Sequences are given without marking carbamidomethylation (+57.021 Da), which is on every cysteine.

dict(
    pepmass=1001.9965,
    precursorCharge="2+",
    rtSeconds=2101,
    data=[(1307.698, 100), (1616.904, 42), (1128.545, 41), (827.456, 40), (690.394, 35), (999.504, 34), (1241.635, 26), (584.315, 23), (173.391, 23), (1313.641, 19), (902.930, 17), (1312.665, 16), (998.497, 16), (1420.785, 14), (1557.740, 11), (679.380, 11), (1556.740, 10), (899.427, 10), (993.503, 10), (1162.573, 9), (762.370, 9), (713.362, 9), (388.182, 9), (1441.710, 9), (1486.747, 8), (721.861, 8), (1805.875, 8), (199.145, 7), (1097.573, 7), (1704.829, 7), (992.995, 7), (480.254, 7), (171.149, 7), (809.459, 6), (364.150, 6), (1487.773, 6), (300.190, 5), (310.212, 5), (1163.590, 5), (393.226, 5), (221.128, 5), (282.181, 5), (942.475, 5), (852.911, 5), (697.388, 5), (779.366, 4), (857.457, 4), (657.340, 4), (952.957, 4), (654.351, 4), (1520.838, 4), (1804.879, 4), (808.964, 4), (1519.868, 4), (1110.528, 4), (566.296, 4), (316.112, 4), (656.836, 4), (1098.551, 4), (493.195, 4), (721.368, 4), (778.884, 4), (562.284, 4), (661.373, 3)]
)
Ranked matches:
1. VVTFDEAIEGDHPLSFAR 99%
Modified residues: none
Precursor mass error: -0.6 ppm
Matched intensity: 45%
Bond coverage: 13 of 17
Protein match: Acetyl-coenzyme A synthetase (acsA3, A0A0D8FSF9)
Taxon: Ferrimicrobium acidiphilum
Measured neutral mass: 2001.978 Da
Stretches of unproven order: P13-L14, F16-R18
Interpreted peaks:
| m/z | ion |
|---|---|
| 171.149 | a2 |
| 199.145 | b2 |
| 282.181 | b3-H2O |
| 300.190 | b3 |
| 316.112 | internal-DEA |
| 364.150 | internal-TFD |
| 393.226 | y3 |
| 480.254 | y4 |
| 493.195 | internal-TFDE |
| 562.284 | b5 |
| 656.836 | y12++ |
| 657.340 | y12++ isotope |
| 690.394 | y6 |
| 721.368 | y13++ |
| 762.370 | b7 |
| 827.456 | y7 |
| 902.930 | y16++ |
| 942.475 | y8 |
| 992.995 | parent-H2O++ |
| 993.503 | parent-H2O++ isotope |
| 999.504 | y9 |
| 1110.528 | y10-H2O |
| 1128.545 | y10 |
| 1241.635 | y11 |
| 1312.665 | y12 |
| 1441.710 | y13 |
| 1556.740 | y14 |
| 1557.740 | y14 isotope |
Probably mixed in: ATNTPVLPLVVADEPPSQR, 2+, precursor 1002.54. Ions: b4 388.182, y5 584.315, b7 697.388, y6 713.362, y8 899.427, y9 998.497, y12 1307.698, y13 1420.785, y15 1616.904

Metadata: Organism(s): Ferrimicrobium acidiphilum DSM 19497. The digesting enzyme was trypsin. The measurements used Orbitrap Fusion as the mass spectrometer and HCD for fragmentation.